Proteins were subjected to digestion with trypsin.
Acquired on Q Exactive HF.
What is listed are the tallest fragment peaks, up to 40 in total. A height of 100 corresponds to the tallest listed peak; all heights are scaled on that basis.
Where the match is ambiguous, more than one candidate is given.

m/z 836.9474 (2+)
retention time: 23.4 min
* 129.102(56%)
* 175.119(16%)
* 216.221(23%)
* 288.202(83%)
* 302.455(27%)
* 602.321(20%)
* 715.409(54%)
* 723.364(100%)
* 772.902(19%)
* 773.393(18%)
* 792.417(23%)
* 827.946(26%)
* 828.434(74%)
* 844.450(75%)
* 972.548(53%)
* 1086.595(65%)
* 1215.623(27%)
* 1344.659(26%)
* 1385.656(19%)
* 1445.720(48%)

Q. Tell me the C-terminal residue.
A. Arginine (R).

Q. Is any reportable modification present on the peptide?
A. Negative.

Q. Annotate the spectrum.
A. 175.119 (y1 +R) | 288.202 (y2 +L) | 602.321 (y5 +ANE) | 715.409 (y6 +L) | 844.450 (y7 +E) | 972.548 (y8 +K) | 1086.595 (y9 +N) | 1215.623 (y10 +E) | 1344.659 (y11 +E) | 1445.720 (y12 +T) | 723.364 (y12^2) | 772.902 (y13^2 +V) | 827.946 (precursor-H2O^2) | 828.434 (precursor-NH3^2)

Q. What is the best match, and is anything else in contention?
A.
- KVTEENKELANELR	near certain, 99%

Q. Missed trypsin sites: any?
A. 2 (after K1 and K7).

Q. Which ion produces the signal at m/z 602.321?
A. The peak at m/z 602.321 comes from y5, that is, the last 5 residues (ANELR), charge 1+.